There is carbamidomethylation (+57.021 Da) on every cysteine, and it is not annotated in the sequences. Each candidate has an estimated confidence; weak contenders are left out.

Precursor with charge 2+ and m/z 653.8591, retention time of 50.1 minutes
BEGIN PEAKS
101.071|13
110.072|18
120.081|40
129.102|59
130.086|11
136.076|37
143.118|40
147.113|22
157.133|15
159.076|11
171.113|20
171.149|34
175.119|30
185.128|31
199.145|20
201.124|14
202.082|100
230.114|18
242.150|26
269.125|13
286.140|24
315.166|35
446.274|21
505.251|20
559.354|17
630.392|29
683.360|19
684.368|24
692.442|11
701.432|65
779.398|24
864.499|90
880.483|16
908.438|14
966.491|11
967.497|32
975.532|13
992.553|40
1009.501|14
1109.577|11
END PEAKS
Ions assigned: y1+ 175.119; y4+ 446.274; y5+ 559.354; y6+ 630.392; y7+ 701.432; y8+ 864.499; y9+ 992.553; b2+ 202.082; b3+ 315.166; y9-NH3+ 975.532; AL-CO internal 157.133; SA internal 159.076; AL internal 185.128; LS internal 201.124; LQ internal 242.150; Imm-Q 101.071; Imm-Y 136.076
Putative IDs:
* SNLQYAALSALR, probability 99%
Formula: C57H95N17O18; Explained intensity: 53%; Backbone bonds with an ion: 8 of 11; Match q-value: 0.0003; Residues the ladder does not order: S1-N2, S9-L11

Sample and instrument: Digestion was done with trypsin. Mass spectrometer used: Q Exactive HF.